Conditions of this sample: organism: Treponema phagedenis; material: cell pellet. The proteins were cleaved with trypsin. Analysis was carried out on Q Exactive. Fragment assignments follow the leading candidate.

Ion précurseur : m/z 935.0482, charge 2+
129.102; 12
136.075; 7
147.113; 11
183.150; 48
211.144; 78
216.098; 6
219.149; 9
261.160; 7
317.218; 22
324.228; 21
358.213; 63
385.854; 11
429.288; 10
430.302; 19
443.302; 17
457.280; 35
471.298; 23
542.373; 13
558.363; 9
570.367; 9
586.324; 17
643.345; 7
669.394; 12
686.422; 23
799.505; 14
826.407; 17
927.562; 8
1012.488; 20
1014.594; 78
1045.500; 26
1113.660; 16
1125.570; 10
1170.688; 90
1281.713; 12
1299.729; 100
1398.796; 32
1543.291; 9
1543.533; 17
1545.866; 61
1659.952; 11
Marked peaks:
129.102  y1-H2O
147.113  y1
183.150  a2
211.144  b2
216.098  int. SQ
261.160  int. IF
317.218  y3
324.228  b3
358.213  int. PIF
430.302  y4
443.302  a4
457.280  int. PIFV
471.298  b4
542.373  a5
558.363  y5
570.367  b5
586.324  int. PIFVE
643.345  int. PIFVEG
669.394  y6-NH3
686.422  y6
799.505  y7
927.562  y8
1014.594  y9
1113.660  y10
1170.688  y11
1281.713  y12-H2O
1299.729  y12
1398.796  y13
1545.866  y14
Sequences that fit:
- IPIFVEGVSQIQQIGIK	99%
Modifications: none; Molecular formula: C87H145N21O24; Theoretical neutral mass: 1868.0771 Da; Mass error: +2.5 ppm; Share of listed intensity explained: 85%; Backbone bonds with an ion: 14 of 16; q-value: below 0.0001; Measured neutral mass: 1868.082 Da
Probably co-isolated: ADPYADLLWGGSYSSIR (2+), giving y8 826.407, y9 1012.488, b9 1045.500, y10 1125.570